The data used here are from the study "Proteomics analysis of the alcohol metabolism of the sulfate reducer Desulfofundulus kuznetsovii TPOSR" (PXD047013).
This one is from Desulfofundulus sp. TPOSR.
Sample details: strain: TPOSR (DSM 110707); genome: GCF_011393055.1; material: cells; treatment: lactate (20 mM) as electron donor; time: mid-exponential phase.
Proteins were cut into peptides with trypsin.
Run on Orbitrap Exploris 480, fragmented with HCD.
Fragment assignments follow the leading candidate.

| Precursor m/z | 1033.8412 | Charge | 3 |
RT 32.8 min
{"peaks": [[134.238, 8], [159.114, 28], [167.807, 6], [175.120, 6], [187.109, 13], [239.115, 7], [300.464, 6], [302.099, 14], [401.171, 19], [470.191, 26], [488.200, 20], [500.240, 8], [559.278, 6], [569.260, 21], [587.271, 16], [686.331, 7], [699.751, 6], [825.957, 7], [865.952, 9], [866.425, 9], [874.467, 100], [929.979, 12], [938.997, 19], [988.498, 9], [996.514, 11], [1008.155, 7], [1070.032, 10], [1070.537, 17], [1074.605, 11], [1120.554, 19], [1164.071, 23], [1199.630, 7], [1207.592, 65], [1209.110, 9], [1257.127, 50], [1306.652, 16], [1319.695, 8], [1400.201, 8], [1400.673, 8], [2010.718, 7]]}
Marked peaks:
159.114  a2
175.120  y1
187.109  b2
302.099  internal DGE
401.171  internal VDGE
470.191  b5-H2O
488.200  b5
559.278  a6
569.260  b6-H2O
587.271  b6
686.331  b7
865.952  y15-NH3++
874.467  y15++
929.979  y16-H2O++
938.997  y16++
996.514  y17++
1070.032  y18++
1070.537  y18++ iso1
1074.605  y9
1120.554  y19++
1164.071  y20++
1207.592  y21++
1257.127  y22++
1306.652  y23++
Call: SVDGEVVSSTFDEPPENHVKVAEMVLER
Est. probability: 90%
PTMs: none
Elemental formula: C133H211N35O48S
Theoretical neutral mass: 3098.4866 Da
Backbone bonds with an ion: 12 of 27
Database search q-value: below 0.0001
Residues whose order the peaks leave open: S1-V2, D3-E5, P14-V19, K20-E27